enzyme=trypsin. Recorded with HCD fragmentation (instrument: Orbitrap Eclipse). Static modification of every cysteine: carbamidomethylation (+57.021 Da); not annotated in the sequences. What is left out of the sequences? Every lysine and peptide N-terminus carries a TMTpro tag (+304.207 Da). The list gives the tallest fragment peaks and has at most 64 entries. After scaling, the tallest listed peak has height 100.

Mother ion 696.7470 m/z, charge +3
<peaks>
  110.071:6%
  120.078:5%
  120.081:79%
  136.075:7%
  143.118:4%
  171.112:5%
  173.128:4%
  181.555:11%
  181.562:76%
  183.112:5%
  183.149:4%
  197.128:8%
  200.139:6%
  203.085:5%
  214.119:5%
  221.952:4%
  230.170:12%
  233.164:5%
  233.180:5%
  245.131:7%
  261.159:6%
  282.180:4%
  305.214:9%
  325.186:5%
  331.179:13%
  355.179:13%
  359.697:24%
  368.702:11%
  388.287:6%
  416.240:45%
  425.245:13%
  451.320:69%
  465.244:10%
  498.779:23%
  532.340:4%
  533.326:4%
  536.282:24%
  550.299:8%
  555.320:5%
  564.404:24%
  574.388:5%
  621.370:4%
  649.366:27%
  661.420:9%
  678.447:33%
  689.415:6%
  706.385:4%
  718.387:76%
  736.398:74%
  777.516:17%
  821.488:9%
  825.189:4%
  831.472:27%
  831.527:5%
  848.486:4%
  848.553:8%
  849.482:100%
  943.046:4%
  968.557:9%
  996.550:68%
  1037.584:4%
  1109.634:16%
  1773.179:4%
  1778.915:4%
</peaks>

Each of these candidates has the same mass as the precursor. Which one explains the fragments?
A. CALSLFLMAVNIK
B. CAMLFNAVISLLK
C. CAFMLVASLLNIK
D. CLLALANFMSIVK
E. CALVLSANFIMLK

Select A (CALSLFLMAVNIK).

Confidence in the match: 99%
Peak identities: [(120.081, "imm F"), (143.118, "AV-CO internal"), (171.112, "AV internal"), (203.085, "MA internal"), (214.119, "VN internal"), (233.164, "LF-CO internal"), (245.131, "LM internal"), (261.159, "LF internal"), (305.214, "tag ion"), (451.320, "y1"), (465.244, "b1"), (536.282, "b2"), (564.404, "y2"), (621.370, "a3"), (649.366, "b3"), (661.420, "y3-NH3"), (678.447, "y3"), (718.387, "b4-H2O"), (736.398, "b4"), (777.516, "y4"), (821.488, "a5"), (831.472, "b5-H2O"), (831.527, "y5-NH3"), (848.553, "y5"), (849.482, "b5"), (968.557, "a6"), (996.550, "b6"), (1109.634, "b7")]